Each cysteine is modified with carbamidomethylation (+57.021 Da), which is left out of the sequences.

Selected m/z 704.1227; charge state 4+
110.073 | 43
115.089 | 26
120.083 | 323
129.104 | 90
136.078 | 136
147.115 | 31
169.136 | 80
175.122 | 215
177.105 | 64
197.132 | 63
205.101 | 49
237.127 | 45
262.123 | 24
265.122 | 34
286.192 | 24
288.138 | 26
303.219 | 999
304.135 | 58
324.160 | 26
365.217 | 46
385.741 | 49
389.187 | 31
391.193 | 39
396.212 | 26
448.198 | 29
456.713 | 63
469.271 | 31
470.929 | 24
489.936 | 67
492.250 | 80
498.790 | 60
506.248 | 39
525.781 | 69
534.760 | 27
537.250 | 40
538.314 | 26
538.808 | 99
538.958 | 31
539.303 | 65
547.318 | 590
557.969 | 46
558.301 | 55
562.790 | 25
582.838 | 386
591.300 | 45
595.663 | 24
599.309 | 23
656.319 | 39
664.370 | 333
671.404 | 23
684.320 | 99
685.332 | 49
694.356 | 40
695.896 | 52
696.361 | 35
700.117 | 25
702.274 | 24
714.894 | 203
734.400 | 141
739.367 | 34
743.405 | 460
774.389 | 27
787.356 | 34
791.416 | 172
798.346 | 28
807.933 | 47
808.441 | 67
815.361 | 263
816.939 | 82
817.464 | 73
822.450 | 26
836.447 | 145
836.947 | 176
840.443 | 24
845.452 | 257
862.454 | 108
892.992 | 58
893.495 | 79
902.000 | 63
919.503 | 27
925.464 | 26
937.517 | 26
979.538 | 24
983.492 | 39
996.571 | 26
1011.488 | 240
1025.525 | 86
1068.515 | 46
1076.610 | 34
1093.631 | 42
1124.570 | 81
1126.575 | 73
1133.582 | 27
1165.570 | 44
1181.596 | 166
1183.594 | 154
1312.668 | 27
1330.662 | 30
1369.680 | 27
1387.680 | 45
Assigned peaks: 110.073 = imm(H); 120.083 = imm(F); 136.078 = imm(Y); 365.217 = y10+++; 385.741 = y7++; 448.198 = b8-NH3++; 456.713 = b8++; 498.790 = y9++; 506.248 = b9++; 537.250 = b5; 538.314 = y10-H2O++; 538.808 = y10-NH3++; 547.318 = y10++; 562.790 = b10++; 582.838 = y11++; 591.300 = b11++; 656.319 = b12-NH3++; 664.370 = y12++; 684.320 = b6; 714.894 = y13++; 734.400 = y14-H2O++; 743.405 = y14++; 787.356 = a7; 807.933 = y15-H2O++; 808.441 = y15-NH3++; 815.361 = b7; 816.939 = y15++; 836.447 = y16-H2O++; 836.947 = y16-NH3++; 845.452 = y16++; 892.992 = y17-H2O++; 893.495 = y17-NH3++; 902.000 = y17++; 979.538 = y9-NH3; 996.571 = y9; 1011.488 = b9; 1076.610 = y10-NH3; 1093.631 = y10; 1124.570 = b10; 1181.596 = b11
Best match: LNDGHFMPVLGFGTYAPPEVPRSKAL
Probability: 0.99
Precursor mass error: +8.7 ppm; Share of listed intensity explained: 57%; Backbone bonds with an ion: 14 of 25; Protein match: Aldo-keto reductase family 1 member C3 (AKR1C3, P42330); Residues: 10-35; Organism: Homo sapiens; Precursor neutral mass: 2812.462 Da; Order not shown by the fragments: L1-H5, P18-E19, V20-L26

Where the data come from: The sample was obtained from Homo sapiens. Spectra were acquired by HCD fragmentation.